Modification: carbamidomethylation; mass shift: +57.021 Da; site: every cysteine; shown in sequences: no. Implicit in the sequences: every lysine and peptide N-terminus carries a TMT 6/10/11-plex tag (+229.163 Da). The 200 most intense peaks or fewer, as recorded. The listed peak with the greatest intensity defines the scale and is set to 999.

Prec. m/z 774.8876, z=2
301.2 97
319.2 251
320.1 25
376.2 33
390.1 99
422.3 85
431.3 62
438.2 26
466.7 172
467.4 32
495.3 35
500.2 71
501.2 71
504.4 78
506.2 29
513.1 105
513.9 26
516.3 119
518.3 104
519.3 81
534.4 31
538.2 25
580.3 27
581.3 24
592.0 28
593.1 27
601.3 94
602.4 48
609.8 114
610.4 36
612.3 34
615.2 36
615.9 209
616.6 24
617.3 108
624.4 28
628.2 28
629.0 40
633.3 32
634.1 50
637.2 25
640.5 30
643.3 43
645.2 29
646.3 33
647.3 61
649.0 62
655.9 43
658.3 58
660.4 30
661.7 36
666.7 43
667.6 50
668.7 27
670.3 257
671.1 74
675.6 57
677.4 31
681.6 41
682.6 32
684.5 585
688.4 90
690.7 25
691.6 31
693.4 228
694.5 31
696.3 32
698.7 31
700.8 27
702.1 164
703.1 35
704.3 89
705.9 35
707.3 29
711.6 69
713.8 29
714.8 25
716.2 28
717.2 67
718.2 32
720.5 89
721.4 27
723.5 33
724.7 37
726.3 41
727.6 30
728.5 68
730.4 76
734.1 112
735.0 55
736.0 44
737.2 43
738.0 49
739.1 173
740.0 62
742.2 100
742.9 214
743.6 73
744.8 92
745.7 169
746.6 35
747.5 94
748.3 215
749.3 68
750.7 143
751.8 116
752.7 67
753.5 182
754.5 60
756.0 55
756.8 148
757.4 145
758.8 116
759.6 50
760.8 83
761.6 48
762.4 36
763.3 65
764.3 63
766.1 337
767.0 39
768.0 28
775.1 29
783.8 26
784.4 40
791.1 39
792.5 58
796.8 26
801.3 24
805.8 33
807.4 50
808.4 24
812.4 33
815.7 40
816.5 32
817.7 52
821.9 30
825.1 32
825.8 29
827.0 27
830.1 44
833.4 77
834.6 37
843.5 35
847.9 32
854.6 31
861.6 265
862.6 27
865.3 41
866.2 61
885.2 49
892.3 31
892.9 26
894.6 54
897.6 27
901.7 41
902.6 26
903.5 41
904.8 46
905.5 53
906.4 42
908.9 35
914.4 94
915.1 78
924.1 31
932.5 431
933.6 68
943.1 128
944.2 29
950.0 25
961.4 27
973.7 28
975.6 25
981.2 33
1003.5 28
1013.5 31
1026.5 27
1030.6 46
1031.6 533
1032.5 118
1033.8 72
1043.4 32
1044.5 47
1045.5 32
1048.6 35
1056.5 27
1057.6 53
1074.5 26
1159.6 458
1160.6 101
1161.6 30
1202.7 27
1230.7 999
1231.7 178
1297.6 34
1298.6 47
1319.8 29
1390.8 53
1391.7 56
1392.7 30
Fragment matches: y2 +HY = 319.2, y4 +QA = 518.3, y5 +V = 617.3, y6 +A = 688.4, y10 = 1159.6, b2 +CE = 519.3, b3 +Q = 647.3, b4 +T = 748.3, b5 +L = 861.6, b6 +A = 932.5, b7 +V = 1031.6, b9 +QA = 1230.7, b10(2+) +H = 684.5, y2-18 = 301.2, y6-18 = 670.3, b5-18 = 843.5, b6-18 = 914.4, y3 or b1 = 390.1, precursor-18(2+) = 766.1, b4+i = 749.3, b5+i = 862.6, b6+i = 933.6, b7+i = 1032.5, y10+i = 1160.6, b9+i = 1231.7
Call: CEQTLAVQAHY
Confidence: 99%
Elemental formula: C64[13C]4H106N17[15N]O21S; Monoisotopic mass: 1547.7605 Da; Precursor error: +0.1 ppm; Share of listed intensity explained: 38%; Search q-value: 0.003; Source protein: Alpha-2-macroglobulin-P (A2m, Q6GQT1); Position in protein: 476-486; Protein's organism: Mus musculus; Measured neutral mass: 1547.761 Da; Peptide ends: one end was not made by the enzyme; Order taken from the database: Q8-A9

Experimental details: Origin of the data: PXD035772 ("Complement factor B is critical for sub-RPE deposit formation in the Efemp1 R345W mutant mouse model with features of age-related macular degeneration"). Biological source: Mus musculus. Enzyme: trypsin. How were the spectra acquired? On Orbitrap Fusion Lumos, using CID. The fragment scans are low resolution (about ±0.5 m/z).